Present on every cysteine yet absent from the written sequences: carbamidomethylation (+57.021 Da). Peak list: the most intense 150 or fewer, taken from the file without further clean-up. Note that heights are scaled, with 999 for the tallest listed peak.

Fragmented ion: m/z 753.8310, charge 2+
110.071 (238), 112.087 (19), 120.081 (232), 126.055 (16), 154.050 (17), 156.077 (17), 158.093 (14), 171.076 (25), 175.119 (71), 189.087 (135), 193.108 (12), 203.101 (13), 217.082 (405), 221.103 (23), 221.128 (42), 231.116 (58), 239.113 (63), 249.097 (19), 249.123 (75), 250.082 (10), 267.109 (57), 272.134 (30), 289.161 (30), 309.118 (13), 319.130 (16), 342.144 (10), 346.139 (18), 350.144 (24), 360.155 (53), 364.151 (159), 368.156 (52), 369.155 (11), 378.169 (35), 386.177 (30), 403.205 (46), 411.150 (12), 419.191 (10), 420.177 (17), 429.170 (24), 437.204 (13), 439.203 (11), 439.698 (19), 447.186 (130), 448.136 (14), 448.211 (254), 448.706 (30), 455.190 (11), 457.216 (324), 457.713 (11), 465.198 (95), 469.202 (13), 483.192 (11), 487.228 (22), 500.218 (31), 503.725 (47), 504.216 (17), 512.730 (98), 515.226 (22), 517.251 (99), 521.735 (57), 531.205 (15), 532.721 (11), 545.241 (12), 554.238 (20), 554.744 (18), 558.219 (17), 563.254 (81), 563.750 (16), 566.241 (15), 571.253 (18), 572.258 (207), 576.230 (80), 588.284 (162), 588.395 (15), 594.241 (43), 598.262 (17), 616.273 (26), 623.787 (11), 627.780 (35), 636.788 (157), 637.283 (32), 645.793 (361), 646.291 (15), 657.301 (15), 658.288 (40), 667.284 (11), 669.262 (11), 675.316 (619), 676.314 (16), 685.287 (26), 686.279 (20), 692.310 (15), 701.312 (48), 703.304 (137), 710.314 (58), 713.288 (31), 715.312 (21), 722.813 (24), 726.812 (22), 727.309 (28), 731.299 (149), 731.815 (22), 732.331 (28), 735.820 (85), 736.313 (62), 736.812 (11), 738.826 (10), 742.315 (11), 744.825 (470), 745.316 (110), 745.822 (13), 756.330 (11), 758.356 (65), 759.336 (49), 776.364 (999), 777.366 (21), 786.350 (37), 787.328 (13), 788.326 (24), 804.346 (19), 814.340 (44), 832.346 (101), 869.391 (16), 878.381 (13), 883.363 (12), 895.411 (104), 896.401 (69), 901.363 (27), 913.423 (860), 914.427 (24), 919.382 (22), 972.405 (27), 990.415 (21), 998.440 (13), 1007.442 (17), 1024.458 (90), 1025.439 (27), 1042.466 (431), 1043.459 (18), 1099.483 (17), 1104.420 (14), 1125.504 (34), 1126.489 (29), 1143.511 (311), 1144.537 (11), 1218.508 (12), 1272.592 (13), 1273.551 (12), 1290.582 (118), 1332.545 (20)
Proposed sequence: SEFTEHTSANNNR
Match confidence: 99%
Alternatives: none
Error: -1.4 ppm; Matched intensity: 88%; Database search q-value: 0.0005; Protein: Single-stranded DNA-binding protein RIM1, mitochondrial (RIM1, P32445); Protein positions: 30-42; Protein's organism: Saccharomyces cerevisiae; Measured neutral mass: 1505.647 Da; Peptide ends: one end was not made by the enzyme
Peak labels: 110.071 (Imm-H); 112.087 (Imm-R-NH3); 120.081 (Imm-F); 158.093 (y1-NH3); 175.119 (y1); 189.087 (a2); 217.082 (b2); 221.103 (HT-H2O internal); 221.128 (FT-CO internal); 239.113 (HT internal); 249.097 (EH-H2O internal); 249.123 (FT internal); 267.109 (EH internal); 272.134 (y2-NH3); 289.161 (y2); 346.139 (b3-H2O); 350.144 (TEH-H2O internal); 360.155 (EFT-H2O internal); 364.151 (b3); 368.156 (TEH internal); 369.155 (TEH internal isotope); 378.169 (EFT internal); 386.177 (y3-NH3); 403.205 (y3); 437.204 (a4); 447.186 (b4-H2O); 448.211 (y8-H2O++); 448.706 (y8-NH3++); 455.190 (EHTS internal); 457.216 (y8++); 457.713 (y8++ isotope); 465.198 (b4); 469.202 (TEHT internal); 500.218 (y4-NH3); 512.730 (y9-H2O++); 515.226 (FTEH internal); 517.251 (y4); 521.735 (y9++); 563.254 (y10-H2O++); 563.750 (y10-H2O++ isotope); 566.241 (a5); 571.253 (y5-NH3); 572.258 (y10++); 576.230 (b5-H2O); 588.284 (y5); 594.241 (b5); 636.788 (y11-H2O++); 637.283 (y11-H2O++ isotope); 645.793 (y11++); 646.291 (y11++ isotope); 657.301 (y6-H2O); 658.288 (y6-NH3); 675.316 (y6); 676.314 (y6 isotope); 701.312 (y12-H2O++); 703.304 (a6); 710.314 (y12++); 713.288 (b6-H2O); 731.299 (b6); 744.825 (p-H2O++); 745.316 (p-NH3++); 745.822 (p-NH3++ isotope); 758.356 (y7-H2O); 759.336 (y7-NH3); 776.364 (y7); 777.366 (y7 isotope); 814.340 (b7-H2O); 832.346 (b7); 895.411 (y8-H2O); 896.401 (y8-NH3); 901.363 (b8-H2O); 913.423 (y8); 914.427 (y8 isotope); 919.382 (b8); 972.405 (b9-H2O); 990.415 (b9); 1024.458 (y9-H2O); 1025.439 (y9-NH3); 1042.466 (y9); 1125.504 (y10-H2O); 1126.489 (y10-NH3); 1143.511 (y10); 1218.508 (b11); 1273.551 (y11-NH3); 1290.582 (y11); 1332.545 (b12)

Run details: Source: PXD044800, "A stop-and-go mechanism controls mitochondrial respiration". Sample species: Saccharomyces cerevisiae. Digestion: trypsin. Note that the instrument was Orbitrap Exploris 480.